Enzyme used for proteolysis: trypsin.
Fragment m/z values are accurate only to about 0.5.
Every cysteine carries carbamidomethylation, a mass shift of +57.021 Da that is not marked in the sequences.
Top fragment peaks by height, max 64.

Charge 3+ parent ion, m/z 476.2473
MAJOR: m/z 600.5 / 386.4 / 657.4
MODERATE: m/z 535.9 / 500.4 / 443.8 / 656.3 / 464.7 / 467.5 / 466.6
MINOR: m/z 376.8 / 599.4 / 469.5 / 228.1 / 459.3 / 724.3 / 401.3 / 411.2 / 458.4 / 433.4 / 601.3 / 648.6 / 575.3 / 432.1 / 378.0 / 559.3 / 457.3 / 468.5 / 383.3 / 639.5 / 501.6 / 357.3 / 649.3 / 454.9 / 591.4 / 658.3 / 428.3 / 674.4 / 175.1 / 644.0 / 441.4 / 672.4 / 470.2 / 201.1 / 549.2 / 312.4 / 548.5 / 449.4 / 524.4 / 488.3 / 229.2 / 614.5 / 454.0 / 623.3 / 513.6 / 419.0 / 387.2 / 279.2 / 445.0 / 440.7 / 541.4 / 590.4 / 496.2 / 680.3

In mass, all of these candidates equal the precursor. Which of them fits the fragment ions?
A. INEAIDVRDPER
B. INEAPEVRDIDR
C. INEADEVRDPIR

A; INEAIDVRDPER. The counts of b and y ions that match are 16 for A, 11 for B and 12 for C.

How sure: 99%
Fragment assignments: y1 175.1 | b2 228.1 | b3 357.3 | y6^2 386.4 | y3 401.3 | b4-NH3 411.2 | b4 428.3 | y7^2 443.8 | y8^2 500.4 | y9^2 535.9 | b5 541.4 | y10^2 600.5 | b6 656.3 | y11^2 657.4 | y5 672.4